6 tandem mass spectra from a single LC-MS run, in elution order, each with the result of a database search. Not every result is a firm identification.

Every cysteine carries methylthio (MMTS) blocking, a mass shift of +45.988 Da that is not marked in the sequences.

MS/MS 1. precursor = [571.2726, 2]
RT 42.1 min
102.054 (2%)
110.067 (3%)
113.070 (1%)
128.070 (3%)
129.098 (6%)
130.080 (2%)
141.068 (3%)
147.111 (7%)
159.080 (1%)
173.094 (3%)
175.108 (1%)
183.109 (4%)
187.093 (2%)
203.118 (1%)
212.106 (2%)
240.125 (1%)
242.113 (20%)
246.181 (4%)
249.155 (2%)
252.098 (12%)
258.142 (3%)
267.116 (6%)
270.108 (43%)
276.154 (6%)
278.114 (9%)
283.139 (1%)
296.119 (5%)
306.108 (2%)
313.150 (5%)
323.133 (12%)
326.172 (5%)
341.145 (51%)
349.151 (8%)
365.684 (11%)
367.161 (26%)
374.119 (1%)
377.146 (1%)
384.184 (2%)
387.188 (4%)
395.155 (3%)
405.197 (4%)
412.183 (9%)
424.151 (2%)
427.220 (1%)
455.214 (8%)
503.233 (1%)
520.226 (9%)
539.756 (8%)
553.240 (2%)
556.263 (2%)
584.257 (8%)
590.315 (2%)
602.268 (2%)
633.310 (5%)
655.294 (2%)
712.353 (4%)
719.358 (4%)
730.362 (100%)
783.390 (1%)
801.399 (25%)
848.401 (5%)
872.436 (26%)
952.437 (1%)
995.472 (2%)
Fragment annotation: 147.111 is y1 +K; 276.154 is y2 +E; 405.197 is y3 +E; 520.226 is y4 +D; 633.310 is y5 +L; 730.362 is y6 +P; 365.684 is y6++; 801.399 is y7 +A; 872.436 is y8 +A; 270.108 is b2 +(+26.02)-EN; 341.145 is b3 +A; 412.183 is b4 +A; 258.142 is y2-H2O; 387.188 is y3-H2O; 712.353 is y6-H2O; 783.390 is y7-H2O; 252.098 is b2-H2O; 323.133 is b3-H2O; 395.155 is b4-NH3; 128.070 is a1; 242.113 is a2; 313.150 is a3; 326.172 is internal PLD; 374.119 is internal DEE; 455.214 is internal PLDE; 584.257 is internal PLDEE; 102.054 is immonium E
Call: (+26.02)-ENAAPLDEEK [85%]
Monoisotopic mass: 1140.5299 Da
Explained intensity: 74%
Stretches of unproven order: E1-N2

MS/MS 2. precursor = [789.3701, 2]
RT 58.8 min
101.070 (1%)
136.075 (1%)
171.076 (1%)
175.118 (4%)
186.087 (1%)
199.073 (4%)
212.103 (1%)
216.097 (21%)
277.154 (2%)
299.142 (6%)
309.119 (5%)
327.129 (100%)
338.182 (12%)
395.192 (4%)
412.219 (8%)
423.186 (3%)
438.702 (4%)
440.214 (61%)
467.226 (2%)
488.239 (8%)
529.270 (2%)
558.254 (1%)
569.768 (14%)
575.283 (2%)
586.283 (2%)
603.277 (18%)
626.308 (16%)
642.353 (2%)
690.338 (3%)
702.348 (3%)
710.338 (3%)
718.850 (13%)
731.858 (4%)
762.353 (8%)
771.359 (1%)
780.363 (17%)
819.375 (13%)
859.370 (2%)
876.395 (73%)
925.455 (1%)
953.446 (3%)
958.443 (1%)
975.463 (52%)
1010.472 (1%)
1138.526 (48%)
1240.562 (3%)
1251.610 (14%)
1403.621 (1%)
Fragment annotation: 175.118 is y1 +R; 338.182 is y2 +Y; 467.226 is y3 +E; 762.353 is y6 +HGT; 819.375 is y7 +G; 876.395 is y8 +G; 438.702 is y8++; 975.463 is y9 +V; 488.239 is y9++; 1138.526 is y10 +Y; 569.768 is y10++; 1251.610 is y11 +L; 626.308 is y11++; 690.338 is y12++ +Q; 718.850 is y13++ +G; 199.073 is b2 +(+26.02)-DG; 327.129 is b3 +Q; 440.214 is b4 +L; 603.277 is b5 +Y; 702.348 is b6 +V; 953.446 is b9 +GGH; 1010.472 is b10 +G; 1240.562 is b12 +TE; 1403.621 is b13 +Y; 859.370 is y8-NH3; 958.443 is y9-NH3; 710.338 is y13-NH3++; 309.119 is b3-H2O; 423.186 is b4-NH3; 171.076 is a2; 412.219 is a4; 575.283 is a5; 925.455 is a9; 780.363 is p-H2O++; 186.087 is internal GQ; 277.154 is internal LY; 101.070 is immonium Q; 136.075 is immonium Y
Call: (+26.02)-DGQLYVGGHGTEYR [80%]

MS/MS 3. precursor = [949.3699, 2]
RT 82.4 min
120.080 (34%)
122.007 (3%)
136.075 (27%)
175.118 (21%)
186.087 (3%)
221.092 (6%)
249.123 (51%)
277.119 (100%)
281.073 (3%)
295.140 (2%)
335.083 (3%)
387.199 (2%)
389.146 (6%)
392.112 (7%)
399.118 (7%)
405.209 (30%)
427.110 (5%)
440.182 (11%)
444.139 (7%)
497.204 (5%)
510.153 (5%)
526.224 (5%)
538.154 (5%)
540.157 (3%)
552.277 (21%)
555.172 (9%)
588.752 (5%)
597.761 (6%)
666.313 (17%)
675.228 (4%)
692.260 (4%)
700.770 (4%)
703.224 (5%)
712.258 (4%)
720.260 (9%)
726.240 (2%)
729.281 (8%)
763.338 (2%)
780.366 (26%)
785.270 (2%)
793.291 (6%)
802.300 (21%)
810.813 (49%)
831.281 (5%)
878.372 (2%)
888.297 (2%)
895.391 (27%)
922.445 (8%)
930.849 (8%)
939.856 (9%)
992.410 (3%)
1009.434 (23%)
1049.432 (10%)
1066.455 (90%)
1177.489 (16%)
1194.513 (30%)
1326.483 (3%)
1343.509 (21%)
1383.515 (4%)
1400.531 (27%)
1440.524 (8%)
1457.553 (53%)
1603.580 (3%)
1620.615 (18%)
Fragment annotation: 175.118 is y1 +R; 405.209 is y3 +ET; 552.277 is y4 +F; 780.366 is y6 +NN; 895.391 is y7 +D; 1009.434 is y8 +N; 1066.455 is y9 +G; 1194.513 is y10 +Q; 597.761 is y10++; 1343.509 is y11 +C; 1400.531 is y12 +G; 700.770 is y12++; 1457.553 is y13 +G; 729.281 is y13++; 1620.615 is y14 +Y; 810.813 is y14++; 277.119 is b2 +FE; 440.182 is b3 +Y; 497.204 is b4 +G; 703.224 is b6 +GC; 831.281 is b7 +Q; 888.297 is b8 +G; 387.199 is y3-H2O; 763.338 is y6-NH3; 878.372 is y7-NH3; 992.410 is y8-NH3; 1049.432 is y9-NH3; 1177.489 is y10-NH3; 588.752 is y10-H2O++; 1326.483 is y11-NH3; 1383.515 is y12-NH3; 692.260 is y12-NH3++; 1440.524 is y13-NH3; 802.300 is y14-NH3++; 249.123 is a2; 675.228 is a6; 939.856 is p-H2O++; 186.087 is internal QG; 221.092 is internal YG; 335.083 is internal GCQ; 427.110 is internal YGGC; 120.080 is immonium F; 136.075 is immonium Y
Call: FEYGGCQGNDNNFETR with an M+1 precursor [99%]
Monoisotopic mass: 1895.7203 Da
Explained intensity: 87%
Stretches of unproven order: F1-E2, E14-T15

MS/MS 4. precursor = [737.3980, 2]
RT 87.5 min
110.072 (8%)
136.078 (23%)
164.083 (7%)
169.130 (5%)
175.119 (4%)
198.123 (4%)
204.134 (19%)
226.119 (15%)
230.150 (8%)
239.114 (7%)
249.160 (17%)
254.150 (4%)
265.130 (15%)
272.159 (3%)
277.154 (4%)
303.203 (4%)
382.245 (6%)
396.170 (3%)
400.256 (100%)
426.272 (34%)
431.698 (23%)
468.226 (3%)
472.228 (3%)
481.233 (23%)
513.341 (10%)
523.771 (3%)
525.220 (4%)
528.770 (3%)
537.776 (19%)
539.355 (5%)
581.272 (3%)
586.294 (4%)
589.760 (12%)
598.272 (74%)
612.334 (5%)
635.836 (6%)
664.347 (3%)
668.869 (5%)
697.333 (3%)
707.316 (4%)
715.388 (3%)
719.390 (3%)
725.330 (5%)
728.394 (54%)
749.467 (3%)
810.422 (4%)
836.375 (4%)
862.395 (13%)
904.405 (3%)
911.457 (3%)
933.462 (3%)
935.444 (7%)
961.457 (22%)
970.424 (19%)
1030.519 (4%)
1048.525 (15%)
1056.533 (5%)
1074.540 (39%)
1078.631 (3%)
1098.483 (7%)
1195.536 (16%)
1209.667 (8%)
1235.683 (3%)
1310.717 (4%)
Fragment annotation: 204.134 is y2 +GK; 303.203 is y3 +V; 400.256 is y4 +P; 513.341 is y5 +I; 749.467 is y7 +HV; 1078.631 is y10 +ESL; 1209.667 is y11 +M; 1310.717 is y12 +T; 164.083 is b1 +(+26.02)-H; 265.130 is b2 +T; 396.170 is b3 +M; 725.330 is b6 +ESL; 862.395 is b7 +H; 431.698 is b7++; 961.457 is b8 +V; 481.233 is b8++; 1074.540 is b9 +I; 537.776 is b9++; 635.836 is b11++ +PV; 664.347 is b12++ +G; 382.245 is y4-H2O; 707.316 is b6-H2O; 472.228 is b8-H2O++; 1056.533 is b9-H2O; 528.770 is b9-H2O++; 697.333 is a6; 933.462 is a8; 728.394 is p-H2O++; 254.150 is internal PVG; 110.072 is immonium H
Call: (+26.02)-HTMESLHVIPVGK [75%]

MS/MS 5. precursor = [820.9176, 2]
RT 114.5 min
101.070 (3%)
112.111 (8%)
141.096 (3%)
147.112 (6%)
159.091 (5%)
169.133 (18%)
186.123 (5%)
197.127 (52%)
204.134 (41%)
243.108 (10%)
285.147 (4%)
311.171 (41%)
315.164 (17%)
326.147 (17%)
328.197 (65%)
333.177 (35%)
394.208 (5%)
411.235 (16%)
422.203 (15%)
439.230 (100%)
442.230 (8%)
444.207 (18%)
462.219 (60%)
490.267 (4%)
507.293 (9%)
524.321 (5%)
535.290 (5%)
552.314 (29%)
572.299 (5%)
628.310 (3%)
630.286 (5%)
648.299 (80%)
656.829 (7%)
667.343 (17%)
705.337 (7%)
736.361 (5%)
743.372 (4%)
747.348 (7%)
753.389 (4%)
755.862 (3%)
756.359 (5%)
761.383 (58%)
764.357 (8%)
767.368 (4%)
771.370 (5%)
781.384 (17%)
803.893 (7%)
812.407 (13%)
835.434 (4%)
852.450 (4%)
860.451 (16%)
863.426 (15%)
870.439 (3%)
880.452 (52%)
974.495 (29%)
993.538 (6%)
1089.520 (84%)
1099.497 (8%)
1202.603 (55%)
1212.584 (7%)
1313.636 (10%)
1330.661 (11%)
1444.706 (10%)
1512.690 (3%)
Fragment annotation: 147.112 is y1 +K; 204.134 is y2 +G; 333.177 is y3 +E; 462.219 is y4 +E; 648.299 is y5 +W; 761.383 is y6 +L; 860.451 is y7 +V; 974.495 is y8 +N; 1089.520 is y9 +D; 1202.603 is y10 +L; 1330.661 is y11 +Q; 1444.706 is y12 +N; 197.127 is b2 +(+26.02)-LG; 311.171 is b3 +N; 439.230 is b4 +Q; 552.314 is b5 +L; 667.343 is b6 +D; 781.384 is b7 +N; 880.452 is b8 +V; 993.538 is b9 +L; 186.123 is y2-H2O; 315.164 is y3-H2O; 444.207 is y4-H2O; 630.286 is y5-H2O; 743.372 is y6-H2O; 1313.636 is y11-NH3; 656.829 is y11-H2O++; 422.203 is b4-NH3; 535.290 is b5-NH3; 764.357 is b7-NH3; 863.426 is b8-NH3; 112.111 is a1; 169.133 is a2; 411.235 is a4; 524.321 is a5; 753.389 is a7; 812.407 is p-NH3++; 243.108 is internal NQ; 442.230 is internal LDNV; 101.070 is immonium Q; 159.091 is immonium W
Call: (+26.02)-LGNQLDNVLWEEGK [80%]

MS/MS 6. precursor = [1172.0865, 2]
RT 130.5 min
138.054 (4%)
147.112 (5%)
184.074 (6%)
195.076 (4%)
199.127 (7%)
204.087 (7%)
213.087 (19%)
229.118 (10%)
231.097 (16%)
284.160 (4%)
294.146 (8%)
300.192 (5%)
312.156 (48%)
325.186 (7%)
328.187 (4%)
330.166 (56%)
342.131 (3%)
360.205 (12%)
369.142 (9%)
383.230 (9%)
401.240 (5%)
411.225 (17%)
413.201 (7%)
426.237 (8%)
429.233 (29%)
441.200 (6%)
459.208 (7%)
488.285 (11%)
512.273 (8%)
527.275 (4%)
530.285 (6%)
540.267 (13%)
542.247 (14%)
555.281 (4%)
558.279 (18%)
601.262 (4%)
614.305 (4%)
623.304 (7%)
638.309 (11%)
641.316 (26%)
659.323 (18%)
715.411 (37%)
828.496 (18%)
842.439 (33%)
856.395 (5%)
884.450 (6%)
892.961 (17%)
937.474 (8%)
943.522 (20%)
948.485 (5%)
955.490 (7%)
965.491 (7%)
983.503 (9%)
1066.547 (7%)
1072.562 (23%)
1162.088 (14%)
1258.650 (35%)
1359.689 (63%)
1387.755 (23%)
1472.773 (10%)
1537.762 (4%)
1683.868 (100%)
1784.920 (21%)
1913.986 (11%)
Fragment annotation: 147.112 is y1 +K; 488.285 is y4 +QNV; 715.411 is y7 +GGL; 828.496 is y8 +I; 943.522 is y9 +D; 1072.562 is y10 +E; 1258.650 is y11 +W; 1359.689 is y12 +T; 1472.773 is y13 +I; 1683.868 is y15 +PN; 842.439 is y15++; 1784.920 is y16 +T; 892.961 is y16++; 231.097 is b2 +ET; 330.166 is b3 +V; 429.233 is b4 +V; 558.279 is b5 +E; 659.323 is b6 +T; 983.503 is b9 +PNI; 884.450 is y16-NH3++; 948.485 is y17-H2O++; 213.087 is b2-H2O; 312.156 is b3-H2O; 411.225 is b4-H2O; 540.267 is b5-H2O; 641.316 is b6-H2O; 965.491 is b9-H2O; 1066.547 is b10-H2O; 401.240 is a4; 530.285 is a5; 229.118 is internal VE; 300.192 is internal TVV; 325.186 is internal PNI; 328.187 is internal VVE; 426.237 is internal TPNI
Call: ETVVETPNITWEDIGGLQNVK with an M+1 precursor [90%]
Monoisotopic mass: 2341.1802 Da
Explained intensity: 77%
Stretches of unproven order: E1-T2, P7-N8, G15-L17, Q18-V20

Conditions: Source organism: Heligmosomoides polygyrus bakeri. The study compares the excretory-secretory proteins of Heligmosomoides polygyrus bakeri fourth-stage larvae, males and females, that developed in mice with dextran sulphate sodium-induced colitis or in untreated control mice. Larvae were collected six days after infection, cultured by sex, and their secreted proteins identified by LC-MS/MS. Sample details: material: excretory-secretory products; time: L4 stage (6 days post infection). Cleaved with trypsin. The mass spectrometer was LTQ Orbitrap Elite.